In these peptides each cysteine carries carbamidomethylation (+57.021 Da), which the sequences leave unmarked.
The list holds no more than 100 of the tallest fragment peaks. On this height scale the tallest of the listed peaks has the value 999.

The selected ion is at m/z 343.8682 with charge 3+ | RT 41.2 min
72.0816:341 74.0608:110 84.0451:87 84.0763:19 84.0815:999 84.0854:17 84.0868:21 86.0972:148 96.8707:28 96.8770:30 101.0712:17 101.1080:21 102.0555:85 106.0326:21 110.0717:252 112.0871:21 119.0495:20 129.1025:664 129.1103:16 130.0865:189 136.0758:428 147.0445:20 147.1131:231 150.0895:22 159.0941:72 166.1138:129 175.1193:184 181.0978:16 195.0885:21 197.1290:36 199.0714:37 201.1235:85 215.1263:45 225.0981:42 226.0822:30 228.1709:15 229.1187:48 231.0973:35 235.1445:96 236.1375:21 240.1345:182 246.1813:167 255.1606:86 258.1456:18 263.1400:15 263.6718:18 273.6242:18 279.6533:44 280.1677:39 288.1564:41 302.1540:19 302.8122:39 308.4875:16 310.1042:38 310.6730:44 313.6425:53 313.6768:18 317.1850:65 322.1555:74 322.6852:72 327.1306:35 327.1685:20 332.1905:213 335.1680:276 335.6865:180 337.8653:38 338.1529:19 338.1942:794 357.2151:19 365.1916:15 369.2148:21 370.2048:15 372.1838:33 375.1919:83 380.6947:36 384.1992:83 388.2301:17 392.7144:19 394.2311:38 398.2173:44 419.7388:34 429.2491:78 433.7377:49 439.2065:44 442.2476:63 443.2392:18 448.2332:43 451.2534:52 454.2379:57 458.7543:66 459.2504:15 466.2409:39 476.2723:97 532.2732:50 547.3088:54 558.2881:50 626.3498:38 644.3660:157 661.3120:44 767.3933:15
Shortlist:
#1 KEKPATEVK (90%)
Matched intensity: 53% | Backbone bonds with an ion: 7 of 8 | Observed mass: 1028.583 Da | Residues the ladder does not order: T6-E7
Assigned peaks:
imm. K-NH3: 84.0815
p-NH3³⁺: 338.1942
y1-H2O: 129.1025
imm. V: 72.0816
y1: 147.1131
y1-NH3: 130.0865
b2-H2O: 240.1345
y2: 246.1813
y6: 644.3660
y1²⁺: 74.0608
y4: 476.2723
imm. E-H2O: 84.0451
imm. E: 102.0555
b7-NH3²⁺: 384.1992
y6²⁺: 322.6852
b8²⁺: 442.2476
y5: 547.3088
y8²⁺: 451.2534
b8-NH3²⁺: 433.7377
p-H2O³⁺: 337.8653
y6-H2O: 626.3498
a1: 101.1080
b3-NH3: 369.2148
b7²⁺: 392.7144
y3-H2O: 357.2151
b2: 258.1456
y6-H2O²⁺: 313.6768
y4-NH3: 459.2504
b7-NH3: 767.3933
y2-H2O: 228.1709

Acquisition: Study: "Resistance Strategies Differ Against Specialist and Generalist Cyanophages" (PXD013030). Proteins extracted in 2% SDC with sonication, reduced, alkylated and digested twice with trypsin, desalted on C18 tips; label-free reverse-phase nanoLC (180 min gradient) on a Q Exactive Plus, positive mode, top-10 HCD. Sample details: organism: Synechococcus; treatment: cyanophage infection. The proteins had been digested by trypsin. The data were collected using HCD fragmentation.